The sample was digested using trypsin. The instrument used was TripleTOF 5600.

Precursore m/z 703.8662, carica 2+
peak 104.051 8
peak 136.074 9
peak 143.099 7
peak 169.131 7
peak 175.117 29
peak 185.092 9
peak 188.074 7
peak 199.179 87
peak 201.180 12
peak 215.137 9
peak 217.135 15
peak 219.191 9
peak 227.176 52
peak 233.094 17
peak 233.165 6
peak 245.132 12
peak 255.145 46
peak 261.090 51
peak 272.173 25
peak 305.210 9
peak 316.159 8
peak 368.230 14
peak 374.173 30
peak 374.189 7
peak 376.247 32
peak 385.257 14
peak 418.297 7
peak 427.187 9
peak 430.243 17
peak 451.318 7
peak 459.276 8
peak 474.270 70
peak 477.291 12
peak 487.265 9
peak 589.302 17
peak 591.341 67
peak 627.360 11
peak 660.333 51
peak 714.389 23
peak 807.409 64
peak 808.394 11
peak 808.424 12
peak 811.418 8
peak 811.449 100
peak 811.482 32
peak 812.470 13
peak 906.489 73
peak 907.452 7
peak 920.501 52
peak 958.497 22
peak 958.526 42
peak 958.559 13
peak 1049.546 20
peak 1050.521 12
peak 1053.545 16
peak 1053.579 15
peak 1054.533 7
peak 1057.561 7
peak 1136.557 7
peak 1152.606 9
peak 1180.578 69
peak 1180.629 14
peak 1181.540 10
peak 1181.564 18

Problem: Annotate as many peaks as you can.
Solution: a2 (199.179), y4 (474.270), y10 (1180.578), y7 (807.409), y8 (920.501), b2 (227.176), y6 (660.333), y2-NH3 (255.145), y1 (175.117), y2 (272.173), y9 (1049.546), y5 (589.302), internal IM (245.132), b4 (487.265), immonium M (104.051)

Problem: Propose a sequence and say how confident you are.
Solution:
1) IIMELFADTTPR - 0.99